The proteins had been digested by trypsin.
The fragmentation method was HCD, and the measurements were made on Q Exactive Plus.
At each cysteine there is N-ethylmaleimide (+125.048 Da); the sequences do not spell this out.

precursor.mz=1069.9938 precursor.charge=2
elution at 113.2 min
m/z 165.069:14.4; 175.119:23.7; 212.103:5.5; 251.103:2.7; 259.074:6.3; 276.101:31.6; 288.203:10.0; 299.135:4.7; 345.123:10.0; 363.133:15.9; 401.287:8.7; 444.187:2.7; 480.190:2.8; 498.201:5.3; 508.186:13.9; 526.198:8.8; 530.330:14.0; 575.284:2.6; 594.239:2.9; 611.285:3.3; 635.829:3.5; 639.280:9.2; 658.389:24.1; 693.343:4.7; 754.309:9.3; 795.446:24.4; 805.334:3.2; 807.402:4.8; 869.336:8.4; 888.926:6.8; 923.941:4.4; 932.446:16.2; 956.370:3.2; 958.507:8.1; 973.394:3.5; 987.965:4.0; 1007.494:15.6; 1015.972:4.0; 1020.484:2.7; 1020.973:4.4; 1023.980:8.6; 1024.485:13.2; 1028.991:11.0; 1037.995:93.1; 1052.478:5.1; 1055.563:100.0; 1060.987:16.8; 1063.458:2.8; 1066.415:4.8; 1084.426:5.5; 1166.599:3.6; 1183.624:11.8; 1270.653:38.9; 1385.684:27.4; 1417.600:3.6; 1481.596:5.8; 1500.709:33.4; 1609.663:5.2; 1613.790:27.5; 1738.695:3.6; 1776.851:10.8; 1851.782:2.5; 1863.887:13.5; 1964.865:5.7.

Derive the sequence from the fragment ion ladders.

The 2+ precursor ion, m/z 1069.9938, has neutral mass 2137.973 Da.

y series read C-terminus first; origin at water plus a proton (19.018):
y1 175.119: +156.101 = R
y2 288.203: +113.084 = L/I
y3 401.287: +113.084 = L/I
y4 530.330: +129.043 = E
y5 658.389: +128.059 = Q
y6 795.446: +137.057 = H
y7 958.507: +163.061 = Y
y8 1055.563: +97.056 = P
y9 1183.624: +128.061 = Q
y10 1270.653: +87.029 = S
y11 1385.684: +115.031 = D
y12 1500.709: +115.025 = D
y13 1613.790: +113.081 = L/I
y14 1776.851: +163.061 = Y
y15 1863.887: +87.036 = S
Delta (MH+ - last y): 275.09 = a gap, perhaps M(+15.99) + Q

b series | from N-terminus | start H+ (1.007):
b2 276.101: +275.094 = a gap, perhaps M(+15.99) + Q
b3 363.133: +87.032 = S
b4 526.198: +163.065 = Y
b5 639.280: +113.082 = L/I
b6 754.309: +115.029 = D
b7 869.336: +115.027 = D
b8 956.370: +87.034 = S
b9 1084.426: +128.056 = Q
b? 1481.596: +397.170 = residues not identified by this step
b? 1609.663: +128.067 = Q
b? 1738.695: +129.032 = E
b? 1851.782: +113.087 = L/I
b? 1964.865: +113.083 = L/I
Final b -> MH+ less water: 156.10 = R

Together the steps give {275.094}SYLDDSQPYHQELLR, with each open stretch written as its mass. I and L are not distinguished.

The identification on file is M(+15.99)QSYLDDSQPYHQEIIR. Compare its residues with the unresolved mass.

M(+15.99)Q accounts for the 275.094 gap (calc. 275.094).
Peptide mass: 2137.974 Da (calculated).

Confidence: very strong, 99%
Peaks accounted for:
y1: 175.119
b2-64: 212.103
internal SY: 251.103
b2-17: 259.074
b2: 276.101
y2: 288.203
b3-64: 299.135
b3-18: 345.123
b3: 363.133
y3: 401.287
a4: 498.201
b4-18: 508.186
b4: 526.198
y4: 530.330
b5-64: 575.284
a5: 611.285
y10^2: 635.829
b5: 639.280
y5: 658.389
y11^2: 693.343
b6: 754.309
y6: 795.446
b13^2: 805.334
y13^2: 807.402
b7: 869.336
y14^2: 888.926
y15-17^2: 923.941
y15^2: 932.446
b8: 956.370
y7: 958.507
y16-17^2: 987.965
p-64^2: 1037.995
y8: 1055.563
p-18^2: 1060.987
b9-18: 1066.415
b9: 1084.426
y9-17: 1166.599
y9: 1183.624
y10: 1270.653
y11: 1385.684
b12-64: 1417.600
b12: 1481.596
y12: 1500.709
b13: 1609.663
y13: 1613.790
b14: 1738.695
y14: 1776.851
b15: 1851.782
y15: 1863.887
b16: 1964.865